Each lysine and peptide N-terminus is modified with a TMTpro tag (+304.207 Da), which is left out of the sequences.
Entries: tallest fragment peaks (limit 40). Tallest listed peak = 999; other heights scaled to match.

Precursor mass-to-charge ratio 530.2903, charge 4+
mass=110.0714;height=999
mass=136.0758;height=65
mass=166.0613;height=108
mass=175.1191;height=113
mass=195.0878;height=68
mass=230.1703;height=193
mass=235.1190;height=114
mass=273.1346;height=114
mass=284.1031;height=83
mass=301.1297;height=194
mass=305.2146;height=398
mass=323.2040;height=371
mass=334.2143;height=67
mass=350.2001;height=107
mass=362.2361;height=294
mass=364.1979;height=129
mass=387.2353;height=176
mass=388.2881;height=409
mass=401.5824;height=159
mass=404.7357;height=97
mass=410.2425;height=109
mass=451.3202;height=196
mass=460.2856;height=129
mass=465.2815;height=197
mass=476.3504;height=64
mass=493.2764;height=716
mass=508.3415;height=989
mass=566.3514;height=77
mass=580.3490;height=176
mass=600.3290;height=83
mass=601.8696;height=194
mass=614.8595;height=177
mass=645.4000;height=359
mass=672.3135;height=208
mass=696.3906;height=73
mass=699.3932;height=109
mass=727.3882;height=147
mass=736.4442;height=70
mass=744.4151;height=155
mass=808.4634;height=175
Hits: {"GMPHKC(triox)YHGK": "90%"}
Monoisotopic mass: 2117.1332 Da; Mass error: -0.5 ppm; Bond coverage: 8 of 9; From protein: Large ribosomal subunit protein eL21 (RPL21, P46778); Residues: 51-60; Organism: Homo sapiens; Residues whose order the peaks leave open: P3-H4
Identified fragments: Imm-H at 110.0714, Imm-Y at 136.0758, internal HG at 195.0878, internal PH at 235.1190, internal YH-CO at 273.1346, internal YH at 301.1297, intact tag at 305.2146, y3++ at 323.2040, b1 at 362.2361, b4++ at 364.1979, b5+++ at 387.2353, y4++ at 404.7357, y1 at 451.3202, a2 at 465.2815, b2 at 493.2764, y2 at 508.3415, b5++ at 580.3490, y3 at 645.4000, y6++ at 696.3906, a4 at 699.3932, b4 at 727.3882, y4 at 808.4634

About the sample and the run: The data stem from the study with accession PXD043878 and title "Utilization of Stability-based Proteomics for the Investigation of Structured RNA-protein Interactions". Organism(s): Homo sapiens. Recorded for this sample: strain: LNCaP; material: nuclear lysate. Protease used: trypsin. Acquisition details: instrument Orbitrap Exploris 480, fragmentation HCD.